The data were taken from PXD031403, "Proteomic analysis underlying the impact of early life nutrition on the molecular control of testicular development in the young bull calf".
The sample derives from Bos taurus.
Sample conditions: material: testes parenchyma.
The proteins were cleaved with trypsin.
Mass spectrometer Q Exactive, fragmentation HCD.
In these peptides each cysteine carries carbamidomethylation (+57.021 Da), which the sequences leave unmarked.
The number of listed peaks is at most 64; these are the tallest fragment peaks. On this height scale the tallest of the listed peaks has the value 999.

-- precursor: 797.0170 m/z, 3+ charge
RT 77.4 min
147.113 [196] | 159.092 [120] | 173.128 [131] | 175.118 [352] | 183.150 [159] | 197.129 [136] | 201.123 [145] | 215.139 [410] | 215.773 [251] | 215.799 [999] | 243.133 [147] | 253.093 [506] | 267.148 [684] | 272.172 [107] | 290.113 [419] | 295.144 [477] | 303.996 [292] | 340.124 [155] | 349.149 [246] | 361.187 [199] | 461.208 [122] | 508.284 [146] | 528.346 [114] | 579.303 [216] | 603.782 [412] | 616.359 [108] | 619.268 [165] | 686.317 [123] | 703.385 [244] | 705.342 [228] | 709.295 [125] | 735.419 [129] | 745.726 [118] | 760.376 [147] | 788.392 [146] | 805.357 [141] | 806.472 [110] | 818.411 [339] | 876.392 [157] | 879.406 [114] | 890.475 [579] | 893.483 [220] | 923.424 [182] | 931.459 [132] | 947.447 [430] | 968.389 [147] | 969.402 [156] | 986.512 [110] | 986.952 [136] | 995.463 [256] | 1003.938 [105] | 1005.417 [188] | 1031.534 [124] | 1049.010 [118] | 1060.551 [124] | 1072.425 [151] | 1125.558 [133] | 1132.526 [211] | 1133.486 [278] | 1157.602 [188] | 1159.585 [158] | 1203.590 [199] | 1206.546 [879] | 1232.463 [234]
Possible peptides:
1. GPVYHENCDCPLEDSAAWLR (strong, 90%)
Modifications: only the fixed ones; Calculated monoisotopic mass: 2388.0263 Da; Error: +1.2 ppm; Matched intensity: 17%; Observed mass: 2388.029 Da
Annotation:
147.113 [196] ? | 159.092 [120] Imm-W | 173.128 [131] ? | 175.118 [352] y1 | 183.150 [159] ? | 197.129 [136] ? | 201.123 [145] ? | 215.139 [410] ? | 215.773 [251] ? | 215.799 [999] ? | 243.133 [147] ? | 253.093 [506] ? | 267.148 [684] ? | 272.172 [107] ? | 290.113 [419] ? | 295.144 [477] ? | 303.996 [292] ? | 340.124 [155] ? | 349.149 [246] ? | 361.187 [199] ? | 461.208 [122] ? | 508.284 [146] ? | 528.346 [114] ? | 579.303 [216] y10²⁺ | 603.782 [412] ? | 616.359 [108] y5 | 619.268 [165] ? | 686.317 [123] ? | 703.385 [244] y6 | 705.342 [228] ? | 709.295 [125] ? | 735.419 [129] ? | 745.726 [118] ? | 760.376 [147] ? | 788.392 [146] ? | 805.357 [141] ? | 806.472 [110] ? | 818.411 [339] y7 | 876.392 [157] ? | 879.406 [114] ? | 890.475 [579] ? | 893.483 [220] ? | 923.424 [182] ? | 931.459 [132] ? | 947.447 [430] y8 | 968.389 [147] ? | 969.402 [156] ? | 986.512 [110] ? | 986.952 [136] ? | 995.463 [256] ? | 1003.938 [105] ? | 1005.417 [188] ? | 1031.534 [124] ? | 1049.010 [118] ? | 1060.551 [124] y9 | 1072.425 [151] b9 | 1125.558 [133] ? | 1132.526 [211] ? | 1133.486 [278] ? | 1157.602 [188] y10 | 1159.585 [158] ? | 1203.590 [199] ? | 1206.546 [879] ? | 1232.463 [234] b10